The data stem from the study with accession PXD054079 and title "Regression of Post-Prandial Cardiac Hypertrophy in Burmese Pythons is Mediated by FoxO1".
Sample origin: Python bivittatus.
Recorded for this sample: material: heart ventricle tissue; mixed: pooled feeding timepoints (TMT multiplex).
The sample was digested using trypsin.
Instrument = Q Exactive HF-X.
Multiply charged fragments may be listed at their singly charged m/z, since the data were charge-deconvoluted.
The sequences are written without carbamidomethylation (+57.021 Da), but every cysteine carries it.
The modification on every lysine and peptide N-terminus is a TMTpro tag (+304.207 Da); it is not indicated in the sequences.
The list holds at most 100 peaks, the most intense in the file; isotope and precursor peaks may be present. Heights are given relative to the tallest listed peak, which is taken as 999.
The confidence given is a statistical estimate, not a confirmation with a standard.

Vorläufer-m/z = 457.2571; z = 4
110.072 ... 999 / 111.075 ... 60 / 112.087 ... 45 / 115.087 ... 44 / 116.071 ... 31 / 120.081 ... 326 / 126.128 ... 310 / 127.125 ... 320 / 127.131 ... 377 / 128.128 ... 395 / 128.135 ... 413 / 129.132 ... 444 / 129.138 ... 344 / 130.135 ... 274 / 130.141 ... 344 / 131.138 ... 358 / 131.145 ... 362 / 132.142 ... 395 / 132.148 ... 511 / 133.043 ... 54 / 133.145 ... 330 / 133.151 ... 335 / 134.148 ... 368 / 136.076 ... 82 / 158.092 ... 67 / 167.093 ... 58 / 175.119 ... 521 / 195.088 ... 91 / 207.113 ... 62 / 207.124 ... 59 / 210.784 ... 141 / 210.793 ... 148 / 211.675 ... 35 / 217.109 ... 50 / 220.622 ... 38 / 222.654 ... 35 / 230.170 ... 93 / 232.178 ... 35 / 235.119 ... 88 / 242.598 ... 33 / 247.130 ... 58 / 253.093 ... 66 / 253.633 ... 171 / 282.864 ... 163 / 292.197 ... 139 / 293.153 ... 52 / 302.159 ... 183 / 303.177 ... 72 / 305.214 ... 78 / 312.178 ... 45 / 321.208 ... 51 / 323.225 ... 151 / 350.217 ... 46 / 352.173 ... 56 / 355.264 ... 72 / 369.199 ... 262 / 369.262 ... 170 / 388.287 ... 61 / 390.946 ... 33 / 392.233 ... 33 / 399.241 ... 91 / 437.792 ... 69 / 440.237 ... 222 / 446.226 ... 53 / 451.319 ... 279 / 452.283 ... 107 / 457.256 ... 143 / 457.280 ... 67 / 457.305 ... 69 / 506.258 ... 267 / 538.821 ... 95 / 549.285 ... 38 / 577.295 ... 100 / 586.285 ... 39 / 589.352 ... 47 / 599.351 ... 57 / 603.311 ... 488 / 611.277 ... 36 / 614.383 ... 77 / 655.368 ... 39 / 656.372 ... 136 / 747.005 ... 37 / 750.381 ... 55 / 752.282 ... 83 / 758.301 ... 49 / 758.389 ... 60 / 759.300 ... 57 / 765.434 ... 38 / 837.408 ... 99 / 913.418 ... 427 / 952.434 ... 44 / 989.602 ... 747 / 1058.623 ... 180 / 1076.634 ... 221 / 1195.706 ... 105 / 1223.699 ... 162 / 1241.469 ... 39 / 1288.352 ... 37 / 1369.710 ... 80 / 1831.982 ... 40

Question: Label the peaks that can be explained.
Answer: 175.119 y(1); 312.178 y(2); 369.199 y(3); 506.258 y(4); 253.633 y(4)^2; 603.311 y(5); 302.159 y(5)^2; 750.381 y(6); 837.408 y(7); 952.434 y(8); 369.262 b(1)^2; 437.792 b(2)^2; 292.197 b(2)^3; 989.602 b(3); 1076.634 b(4); 538.821 b(4)^2; 1223.699 b(5); 158.092 y(1)-NH3; 352.173 y(3)-NH3; 586.285 y(5)-NH3; 1058.623 b(4)-H2O; 1195.706 a(5); 457.256 parent^4; 167.093 int(HG-CO); 195.088 int(HG); 207.124 int(PH-CO); 235.119 int(PH); 253.093 int(HD); 110.072 imm. H; 112.087 imm. R-NH3; 120.081 imm. F; 305.214 tag ion; 126.128 reporter ion; 127.125 reporter ion; 127.131 reporter ion; 128.128 reporter ion; 128.135 reporter ion; 129.132 reporter ion; 129.138 reporter ion; 130.135 reporter ion; 130.141 reporter ion; 131.138 reporter ion; 131.145 reporter ion; 132.142 reporter ion; 132.148 reporter ion; 133.145 reporter ion; 133.151 reporter ion; 134.148 reporter ion; 111.075 imm. H iso1

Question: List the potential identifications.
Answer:
* KHDSFPHGHR (prob. 0.99)

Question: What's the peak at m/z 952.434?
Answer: The peak at m/z 952.434 is y(8): the last 8 residues (DSFPHGHR), charge 1+.